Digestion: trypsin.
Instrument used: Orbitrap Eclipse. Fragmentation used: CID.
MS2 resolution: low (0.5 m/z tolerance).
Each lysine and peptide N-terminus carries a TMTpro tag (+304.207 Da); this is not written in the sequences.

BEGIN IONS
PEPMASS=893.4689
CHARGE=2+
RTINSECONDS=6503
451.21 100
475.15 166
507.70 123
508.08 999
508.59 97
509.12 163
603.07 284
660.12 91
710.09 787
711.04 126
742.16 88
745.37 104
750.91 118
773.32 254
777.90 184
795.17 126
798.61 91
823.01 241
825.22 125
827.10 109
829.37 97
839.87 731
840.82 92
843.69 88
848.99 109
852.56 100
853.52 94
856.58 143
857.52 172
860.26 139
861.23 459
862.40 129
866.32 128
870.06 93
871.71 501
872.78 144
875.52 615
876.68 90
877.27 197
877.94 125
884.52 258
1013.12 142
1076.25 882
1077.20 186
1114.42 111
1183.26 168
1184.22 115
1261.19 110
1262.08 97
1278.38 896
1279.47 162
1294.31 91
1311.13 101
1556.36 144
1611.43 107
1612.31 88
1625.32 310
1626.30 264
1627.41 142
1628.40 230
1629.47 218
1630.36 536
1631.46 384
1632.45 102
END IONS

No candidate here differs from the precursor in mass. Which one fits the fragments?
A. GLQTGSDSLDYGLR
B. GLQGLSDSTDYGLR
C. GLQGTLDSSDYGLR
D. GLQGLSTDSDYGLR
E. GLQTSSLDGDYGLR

D: GLQGLSTDSDYGLR.

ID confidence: almost certain
What each peak is:
y4 508.08
y6 710.09
y7 825.22
y9 1013.12
y11 1183.26
b2 475.15
b3 603.07
b4 660.12
b5 773.32
b6 860.26
b8 1076.25
b10 1278.38
b13 1611.43
y12-NH3 1294.31
a5 745.37
prec-H2O++ 884.52
y6 13C 711.04
b8 13C 1077.20
y11 13C 1184.22
b10 13C 1279.47
b13 13C 1612.31